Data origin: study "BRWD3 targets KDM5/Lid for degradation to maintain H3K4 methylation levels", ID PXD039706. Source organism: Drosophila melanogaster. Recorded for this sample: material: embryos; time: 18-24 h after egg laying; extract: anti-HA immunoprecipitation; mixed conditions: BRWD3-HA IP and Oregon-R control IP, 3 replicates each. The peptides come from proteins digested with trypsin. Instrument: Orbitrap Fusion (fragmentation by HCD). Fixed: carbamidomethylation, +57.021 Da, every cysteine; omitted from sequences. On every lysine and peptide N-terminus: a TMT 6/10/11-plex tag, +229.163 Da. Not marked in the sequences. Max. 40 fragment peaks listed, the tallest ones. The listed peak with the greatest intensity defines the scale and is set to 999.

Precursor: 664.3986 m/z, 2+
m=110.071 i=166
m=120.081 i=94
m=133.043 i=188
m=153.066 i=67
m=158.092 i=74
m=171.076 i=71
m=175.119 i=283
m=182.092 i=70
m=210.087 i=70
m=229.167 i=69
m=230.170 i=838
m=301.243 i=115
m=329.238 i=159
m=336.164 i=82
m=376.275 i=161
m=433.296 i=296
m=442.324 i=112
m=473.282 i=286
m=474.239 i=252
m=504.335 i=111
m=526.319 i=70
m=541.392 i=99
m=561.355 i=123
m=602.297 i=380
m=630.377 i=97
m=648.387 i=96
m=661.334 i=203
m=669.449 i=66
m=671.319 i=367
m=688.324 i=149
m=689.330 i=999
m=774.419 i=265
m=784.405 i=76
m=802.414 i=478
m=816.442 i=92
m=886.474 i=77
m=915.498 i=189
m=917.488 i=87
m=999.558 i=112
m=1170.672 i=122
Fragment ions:
175.119: y1
473.282: y4
886.474: y8
999.558: y9
329.238: b1
442.324: b2
541.392: b3
669.449: b4
158.092: y1-NH3
301.243: a1
230.170: whole tag
Peptide: VIVQADGQLR
Estimated confidence: high, 99%
Mods: only the fixed ones; Formula: C55[13C]4H103N16[15N]O17; Precursor error: +0.3 ppm; Intensity explained: 29%; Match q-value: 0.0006; Observed mass: 1326.783 Da; Stretches of unproven order: A5-D6, G7-L9